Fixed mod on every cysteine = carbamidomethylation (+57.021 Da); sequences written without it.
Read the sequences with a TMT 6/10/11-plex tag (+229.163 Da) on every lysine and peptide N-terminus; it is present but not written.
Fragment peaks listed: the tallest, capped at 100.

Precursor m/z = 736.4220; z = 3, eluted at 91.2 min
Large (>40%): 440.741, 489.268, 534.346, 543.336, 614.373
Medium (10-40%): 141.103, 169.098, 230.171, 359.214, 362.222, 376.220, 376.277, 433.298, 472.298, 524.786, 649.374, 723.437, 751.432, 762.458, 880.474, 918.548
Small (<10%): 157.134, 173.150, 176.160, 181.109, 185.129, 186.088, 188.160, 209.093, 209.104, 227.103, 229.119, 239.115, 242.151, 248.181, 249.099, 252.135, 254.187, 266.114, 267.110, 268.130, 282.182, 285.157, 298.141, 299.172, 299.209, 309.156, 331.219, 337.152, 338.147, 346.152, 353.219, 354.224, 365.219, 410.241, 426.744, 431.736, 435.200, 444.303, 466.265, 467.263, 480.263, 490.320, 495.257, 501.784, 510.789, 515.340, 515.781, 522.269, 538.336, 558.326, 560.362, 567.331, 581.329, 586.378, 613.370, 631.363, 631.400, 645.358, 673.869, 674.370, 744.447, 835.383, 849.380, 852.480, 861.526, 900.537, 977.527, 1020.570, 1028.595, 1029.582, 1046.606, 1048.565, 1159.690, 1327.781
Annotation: 376.277 is y1, 433.298 is y2, 534.346 is y3, 649.374 is y4, 762.458 is y5, 861.526 is y6, 918.548 is y7, 1046.606 is y8, 1159.690 is y9, 1327.781 is y11, 359.214 is b1, 472.298 is b2, 543.336 is b3, 614.373 is b4, 751.432 is b5, 376.220 is b5 2+, 880.474 is b6, 440.741 is b6 2+, 977.527 is b7, 489.268 is b7 2+, 1048.565 is b8, 524.786 is b8 2+, 581.329 is b9 2+, 645.358 is b10 2+, 673.869 is b11 2+, 631.363 is y4-H2O, 744.447 is y5-H2O, 900.537 is y7-H2O, 1028.595 is y8-H2O, 1029.582 is y8-NH3, 431.736 is b6-H2O 2+, 480.263 is b7-H2O 2+, 515.781 is b8-H2O 2+, 331.219 is a1, 444.303 is a2, 515.340 is a3, 586.378 is a4, 723.437 is a5, 852.480 is a6, 1020.570 is a8, 141.103 is PA-CO internal, 157.134 is LA-CO internal, 169.098 is PA internal, 181.109 is AH-CO internal, 185.129 is LA internal, 186.088 is QG internal, 209.093 is EP-H2O internal, 209.104 is AH internal, 227.103 is EP internal, 229.119 is LD internal, 239.115 is HE-CO internal, 242.151 is IQ internal, 249.099 is HE-H2O internal, 267.110 is HE internal, 282.182 is PAI internal, 285.157 is QGV internal, 298.141 is EPA internal, 299.172 is IQG internal, 338.147 is AHE internal, 410.241 is PAIQ internal, 435.200 is AHEP internal, 467.263 is PAIQG internal, 230.171 is cleaved tag, 674.370 is b11 2+ isotope
Ranking:
  ELAAHEPAIQGVLDTGK [99%]
Mods: only the fixed ones | Molecular formula: C92[13C]8H165N23[15N]2O30 | Intensity explained: 90% | Bond coverage: 16 of 16 | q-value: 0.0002 | Protein: Spectrin alpha chain, non-erythrocytic 1 (Sptan1, P16546) | Precursor neutral mass: 2206.244 Da | Peptide ends: one end was not made by the enzyme | Residues whose order the peaks leave open: none

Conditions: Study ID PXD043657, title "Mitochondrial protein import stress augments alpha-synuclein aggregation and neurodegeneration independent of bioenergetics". The origin of the sample is Mus musculus. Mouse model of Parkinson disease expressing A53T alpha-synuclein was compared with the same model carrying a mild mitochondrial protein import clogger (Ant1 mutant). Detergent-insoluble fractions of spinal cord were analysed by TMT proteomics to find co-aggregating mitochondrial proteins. Conditions of this sample: material: spinal cord, Triton X-100 insoluble fraction; extract: 0.5% Triton X-100 insoluble fraction. Enzyme used for proteolysis: trypsin. The mass spectrometer was Orbitrap Fusion Lumos.